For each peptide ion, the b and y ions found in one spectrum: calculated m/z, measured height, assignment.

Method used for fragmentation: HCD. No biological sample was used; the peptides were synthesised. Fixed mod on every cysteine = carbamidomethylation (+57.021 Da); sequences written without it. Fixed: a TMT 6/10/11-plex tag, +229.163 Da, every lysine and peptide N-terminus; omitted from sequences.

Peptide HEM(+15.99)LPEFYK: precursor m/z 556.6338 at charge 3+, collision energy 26
248.639 8 b2++
270.173 4 y2++
322.157 100 b3++
343.707 4 y3++
367.229 6 b1
376.276 35 y1
378.699 53 b4++
427.226 13 b5++
456.755 68 y5++
491.747 38 b6++
496.272 10 b2
513.297 7 y6++
539.339 62 y2
565.281 11 b7++
643.307 35 b3
686.407 62 y3
756.391 77 b4
815.450 26 y4
912.503 59 y5
982.487 11 b6
1025.587 2 y6
1129.555 3 b7

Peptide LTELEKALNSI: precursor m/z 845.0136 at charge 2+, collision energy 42
343.254 87 b1
444.302 44 b2
573.345 100 b3
586.868 75 b6++
622.387 57 b7++
678.929 23 b8++
686.429 54 b4
735.950 24 b9++
779.466 7 b10++
815.471 68 b5
874.556 18 y6
1003.599 12 y7
1116.683 8 y8
1172.729 8 b6
1346.773 11 y10

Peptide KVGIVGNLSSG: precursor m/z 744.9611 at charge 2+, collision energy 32
163.071 3 y2
250.103 3 y3
478.339 22 b5++
506.850 20 b6++
563.871 100 b7++
587.428 7 b1
620.413 46 b8++
663.929 31 b9++
686.497 4 b2
707.445 6 b10++
743.518 6 b3
856.602 9 b4
955.670 6 b5
1012.692 3 b6
1126.735 8 b7
1239.819 1 b8